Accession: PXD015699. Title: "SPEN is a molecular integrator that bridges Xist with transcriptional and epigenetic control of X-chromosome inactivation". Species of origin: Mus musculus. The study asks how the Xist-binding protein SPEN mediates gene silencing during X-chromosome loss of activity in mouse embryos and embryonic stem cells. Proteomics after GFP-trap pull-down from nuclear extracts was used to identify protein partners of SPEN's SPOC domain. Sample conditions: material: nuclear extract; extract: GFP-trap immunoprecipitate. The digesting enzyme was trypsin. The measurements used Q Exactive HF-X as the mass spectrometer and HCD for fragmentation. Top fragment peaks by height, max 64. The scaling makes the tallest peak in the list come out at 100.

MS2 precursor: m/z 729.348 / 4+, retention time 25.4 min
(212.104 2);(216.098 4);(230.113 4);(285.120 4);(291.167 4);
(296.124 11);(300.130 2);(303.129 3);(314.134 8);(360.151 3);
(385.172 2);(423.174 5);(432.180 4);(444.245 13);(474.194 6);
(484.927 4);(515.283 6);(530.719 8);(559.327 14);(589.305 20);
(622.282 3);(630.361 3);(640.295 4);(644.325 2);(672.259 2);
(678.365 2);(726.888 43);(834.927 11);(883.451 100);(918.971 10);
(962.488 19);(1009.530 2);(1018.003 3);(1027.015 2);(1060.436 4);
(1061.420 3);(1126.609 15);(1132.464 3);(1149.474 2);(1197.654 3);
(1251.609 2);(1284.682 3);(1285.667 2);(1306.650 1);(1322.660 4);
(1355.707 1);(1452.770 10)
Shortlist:
1. SSQGNSSNTQSAPSEPASAPKEKEAPAEK, 99%
PTMs: none | Chemical formula: C118H192N36O50 | Calculated monoisotopic mass: 2913.3588 Da | Share of listed intensity explained: 84% | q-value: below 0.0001 | Observed mass: 2913.363 Da | Stretches of unproven order: S1-Q3, S6-Q10, S14-E15, P20-K23, P26-K29
Explained peaks: 212.104 internal TQ-H2O, 216.098 internal SQ, 230.113 internal TQ, 285.120 b3-H2O, 296.124 internal PSE-H2O, 300.130 internal QGN, 303.129 b3, 314.134 internal PSE, 360.151 b4, 385.172 internal APSE, 444.245 y4, 474.194 b5, 484.927 y14³⁺, 515.283 y5, 589.305 y17³⁺, 644.325 y6, 678.365 y13²⁺, 726.888 y14²⁺, 834.927 y16²⁺, 883.451 y17²⁺, 918.971 y18²⁺, 962.488 y19²⁺, 1018.003 y20-NH3²⁺, 1060.436 b11-H2O, 1061.420 b11-NH3, 1126.609 y10, 1149.474 b12, 1197.654 y11, 1284.682 y12, 1355.707 y13, 1452.770 y14